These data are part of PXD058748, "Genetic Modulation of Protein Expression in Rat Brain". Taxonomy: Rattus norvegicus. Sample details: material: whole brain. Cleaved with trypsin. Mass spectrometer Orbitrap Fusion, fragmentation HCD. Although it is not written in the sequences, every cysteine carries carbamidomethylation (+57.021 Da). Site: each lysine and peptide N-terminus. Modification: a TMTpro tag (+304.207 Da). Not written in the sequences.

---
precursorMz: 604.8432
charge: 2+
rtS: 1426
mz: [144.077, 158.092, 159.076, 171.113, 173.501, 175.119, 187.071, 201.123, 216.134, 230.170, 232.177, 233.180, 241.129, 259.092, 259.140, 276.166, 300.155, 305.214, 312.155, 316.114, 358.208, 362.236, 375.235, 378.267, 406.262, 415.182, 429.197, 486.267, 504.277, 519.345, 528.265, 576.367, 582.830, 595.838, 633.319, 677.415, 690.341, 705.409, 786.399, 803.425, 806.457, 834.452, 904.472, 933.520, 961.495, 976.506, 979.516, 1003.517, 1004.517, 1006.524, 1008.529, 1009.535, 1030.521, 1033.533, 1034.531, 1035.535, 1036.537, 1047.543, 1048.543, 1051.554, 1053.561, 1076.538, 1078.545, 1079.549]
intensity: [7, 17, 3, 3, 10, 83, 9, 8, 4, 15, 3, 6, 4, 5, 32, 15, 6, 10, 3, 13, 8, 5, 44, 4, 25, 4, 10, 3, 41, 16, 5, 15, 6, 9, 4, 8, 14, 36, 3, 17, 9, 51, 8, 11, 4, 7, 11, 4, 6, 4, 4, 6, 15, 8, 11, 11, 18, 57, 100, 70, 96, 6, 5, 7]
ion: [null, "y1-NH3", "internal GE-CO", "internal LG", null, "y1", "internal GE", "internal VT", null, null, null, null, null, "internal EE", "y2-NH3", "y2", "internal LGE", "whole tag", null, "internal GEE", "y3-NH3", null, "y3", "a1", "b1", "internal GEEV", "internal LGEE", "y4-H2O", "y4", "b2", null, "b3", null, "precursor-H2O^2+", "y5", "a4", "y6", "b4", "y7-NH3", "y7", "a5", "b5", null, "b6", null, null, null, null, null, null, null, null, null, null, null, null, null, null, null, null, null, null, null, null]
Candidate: TLGEEVTR (99%)
Calculated mass: 1207.6733 Da; Share of listed intensity explained: 50%; Cleavages seen: 7 of 7; Protein: Spectrin beta chain, non-erythrocytic 2 (Sptbn2, Q9QWN8); Protein's organism: Rattus norvegicus; Measured neutral mass: 1207.672 Da; Residues whose order the peaks leave open: none